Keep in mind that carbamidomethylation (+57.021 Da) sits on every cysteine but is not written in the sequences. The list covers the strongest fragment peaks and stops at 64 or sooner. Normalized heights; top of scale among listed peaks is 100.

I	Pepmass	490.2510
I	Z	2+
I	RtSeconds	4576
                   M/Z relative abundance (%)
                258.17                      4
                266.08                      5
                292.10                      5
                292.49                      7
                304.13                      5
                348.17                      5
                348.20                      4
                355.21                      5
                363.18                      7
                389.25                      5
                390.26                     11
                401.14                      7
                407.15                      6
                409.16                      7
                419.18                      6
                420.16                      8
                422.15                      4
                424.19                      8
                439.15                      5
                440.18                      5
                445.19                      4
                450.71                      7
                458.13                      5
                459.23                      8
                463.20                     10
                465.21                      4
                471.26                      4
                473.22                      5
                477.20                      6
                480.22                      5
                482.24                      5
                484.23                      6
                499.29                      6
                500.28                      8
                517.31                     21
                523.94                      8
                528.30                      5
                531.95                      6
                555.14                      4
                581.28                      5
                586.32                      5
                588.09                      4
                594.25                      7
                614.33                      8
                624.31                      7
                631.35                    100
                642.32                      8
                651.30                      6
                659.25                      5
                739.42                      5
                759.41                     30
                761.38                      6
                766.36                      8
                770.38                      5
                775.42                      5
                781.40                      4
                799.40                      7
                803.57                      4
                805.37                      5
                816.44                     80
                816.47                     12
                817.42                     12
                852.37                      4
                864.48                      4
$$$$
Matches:
* YGQNQTIR, firm, 99%
Chemical formula: C41H66N14O14
Monoisotopic mass: 978.4883 Da
Precursor error: -0.9 ppm
Bonds covered: 5 of 7
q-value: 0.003
Cleavage: one end was not made by the enzyme
Fragment matches: y5 631.35, y7 816.44, y6 759.41, y4 517.31, b4 463.20, y5-NH3 614.33, y4-NH3 500.28, y7-NH3 799.40, y3 389.25, b4-H2O 445.19

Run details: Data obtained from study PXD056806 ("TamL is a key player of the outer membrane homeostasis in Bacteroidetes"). The sample analysed here came from Flavobacterium johnsoniae. Sample details: medium: CYE medium. Cleaved with trypsin. Instrument: timsTOF Pro.